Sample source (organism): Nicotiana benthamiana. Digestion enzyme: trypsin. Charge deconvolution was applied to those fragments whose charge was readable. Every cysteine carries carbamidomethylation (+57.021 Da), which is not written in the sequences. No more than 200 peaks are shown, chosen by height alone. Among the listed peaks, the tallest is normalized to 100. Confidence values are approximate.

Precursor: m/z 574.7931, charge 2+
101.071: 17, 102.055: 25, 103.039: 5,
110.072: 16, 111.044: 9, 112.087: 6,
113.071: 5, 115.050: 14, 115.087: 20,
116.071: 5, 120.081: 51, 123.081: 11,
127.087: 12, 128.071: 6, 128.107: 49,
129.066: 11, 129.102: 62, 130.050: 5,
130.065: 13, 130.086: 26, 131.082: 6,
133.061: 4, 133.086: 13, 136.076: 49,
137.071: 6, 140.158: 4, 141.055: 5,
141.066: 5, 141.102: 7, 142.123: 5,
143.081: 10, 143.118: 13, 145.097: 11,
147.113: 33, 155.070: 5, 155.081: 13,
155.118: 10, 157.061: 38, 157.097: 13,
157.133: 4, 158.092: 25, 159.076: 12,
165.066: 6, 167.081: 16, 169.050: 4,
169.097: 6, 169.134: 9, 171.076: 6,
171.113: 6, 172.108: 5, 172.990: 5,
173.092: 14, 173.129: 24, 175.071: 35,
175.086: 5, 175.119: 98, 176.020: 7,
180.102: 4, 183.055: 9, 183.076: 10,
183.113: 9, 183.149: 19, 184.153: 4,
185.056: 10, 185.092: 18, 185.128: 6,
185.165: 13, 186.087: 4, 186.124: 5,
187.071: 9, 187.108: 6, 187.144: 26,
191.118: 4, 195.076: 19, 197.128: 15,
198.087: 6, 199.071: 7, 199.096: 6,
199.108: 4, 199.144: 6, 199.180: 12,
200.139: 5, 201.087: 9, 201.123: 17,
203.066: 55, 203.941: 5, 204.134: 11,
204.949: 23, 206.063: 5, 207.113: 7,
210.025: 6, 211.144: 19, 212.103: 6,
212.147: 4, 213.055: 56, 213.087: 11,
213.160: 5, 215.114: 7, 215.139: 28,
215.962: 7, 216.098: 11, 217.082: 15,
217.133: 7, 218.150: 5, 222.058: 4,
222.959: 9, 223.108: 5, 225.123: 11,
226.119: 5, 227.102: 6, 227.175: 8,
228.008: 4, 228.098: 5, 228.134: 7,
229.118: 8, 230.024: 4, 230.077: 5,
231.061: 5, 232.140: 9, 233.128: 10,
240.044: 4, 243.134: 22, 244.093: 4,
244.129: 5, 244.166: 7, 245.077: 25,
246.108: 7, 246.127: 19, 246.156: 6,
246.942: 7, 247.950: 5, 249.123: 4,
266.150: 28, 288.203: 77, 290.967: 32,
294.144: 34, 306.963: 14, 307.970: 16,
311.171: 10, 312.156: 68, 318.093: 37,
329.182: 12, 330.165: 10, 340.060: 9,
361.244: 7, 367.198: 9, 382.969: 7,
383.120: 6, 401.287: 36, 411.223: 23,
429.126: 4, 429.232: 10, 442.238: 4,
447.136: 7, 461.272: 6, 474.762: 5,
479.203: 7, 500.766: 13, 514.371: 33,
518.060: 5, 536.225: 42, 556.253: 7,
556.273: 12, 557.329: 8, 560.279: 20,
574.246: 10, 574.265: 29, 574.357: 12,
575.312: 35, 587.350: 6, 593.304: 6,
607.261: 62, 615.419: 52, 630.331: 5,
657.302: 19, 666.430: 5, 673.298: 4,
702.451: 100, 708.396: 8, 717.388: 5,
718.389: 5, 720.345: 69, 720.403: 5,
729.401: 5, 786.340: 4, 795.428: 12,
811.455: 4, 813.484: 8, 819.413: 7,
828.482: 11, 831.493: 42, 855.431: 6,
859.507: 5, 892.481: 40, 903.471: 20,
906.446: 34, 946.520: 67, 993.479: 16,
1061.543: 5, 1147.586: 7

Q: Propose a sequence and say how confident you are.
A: SDDESTLLIR, probability 99%

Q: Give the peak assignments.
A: 175.119 is y1; 288.203 is y2; 401.287 is y3; 514.371 is y4; 615.419 is y5; 702.451 is y6; 831.493 is y7; 946.520 is y8; 1061.543 is y9; 203.066 is b2; 318.093 is b3; 447.136 is b4; 158.092 is y1-NH3; 813.484 is y7-H2O; 185.056 is b2-H2O; 429.126 is b4-H2O; 175.071 is a2; 102.055 is imm. E; 112.087 is imm. R-NH3

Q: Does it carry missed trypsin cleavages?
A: No, none.

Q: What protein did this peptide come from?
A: Uncharacterized protein LOC104223818 (LOC104223818, A0A1U7WG62, Nicotiana sylvestris), residues 140 to 149; the same sequence is also encoded elsewhere (other genes: 2).

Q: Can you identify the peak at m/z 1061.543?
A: The m/z 1061.543 peak is y9, meaning the last 9 residues (DDESTLLIR), charge 1+.